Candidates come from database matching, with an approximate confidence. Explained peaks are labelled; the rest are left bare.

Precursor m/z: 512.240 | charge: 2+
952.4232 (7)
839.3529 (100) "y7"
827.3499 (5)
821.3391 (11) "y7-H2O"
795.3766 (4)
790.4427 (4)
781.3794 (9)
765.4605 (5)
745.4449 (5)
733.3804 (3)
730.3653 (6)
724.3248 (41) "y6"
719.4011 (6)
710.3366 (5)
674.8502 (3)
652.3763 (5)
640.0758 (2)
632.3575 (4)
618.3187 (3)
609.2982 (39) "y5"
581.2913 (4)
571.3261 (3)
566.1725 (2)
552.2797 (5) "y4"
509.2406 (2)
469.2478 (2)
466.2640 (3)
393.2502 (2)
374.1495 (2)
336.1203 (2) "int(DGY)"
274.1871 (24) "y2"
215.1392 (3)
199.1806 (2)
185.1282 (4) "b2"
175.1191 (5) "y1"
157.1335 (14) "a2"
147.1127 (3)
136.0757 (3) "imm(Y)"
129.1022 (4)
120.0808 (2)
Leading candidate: ALDDGYDVR (near certain)
Modifications: none | Calculated monoisotopic mass: 1022.4669 Da | Bond coverage: 6 of 8 | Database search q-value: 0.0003 | Protein match: NmrA-like domain-containing protein (CHLRE_02g142146v5, A8JDK2) | Position in protein: 73-81 | Species: Chlamydomonas reinhardtii | Observed mass: 1022.465 Da | Residues the ladder does not order: A1-L2, Y6-D7

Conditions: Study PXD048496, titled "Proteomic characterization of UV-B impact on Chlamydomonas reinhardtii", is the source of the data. The biological material was derived from Chlamydomonas reinhardtii. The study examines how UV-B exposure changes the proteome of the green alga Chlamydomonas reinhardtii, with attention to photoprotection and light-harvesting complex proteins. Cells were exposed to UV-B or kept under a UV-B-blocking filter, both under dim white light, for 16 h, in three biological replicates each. Sample conditions: material: cells, membrane-enriched pellet; treatment: control (UV-B blocked); time: 16 h; medium: High Salt Medium. The sample was digested using trypsin. MS instrument: Q Exactive HF.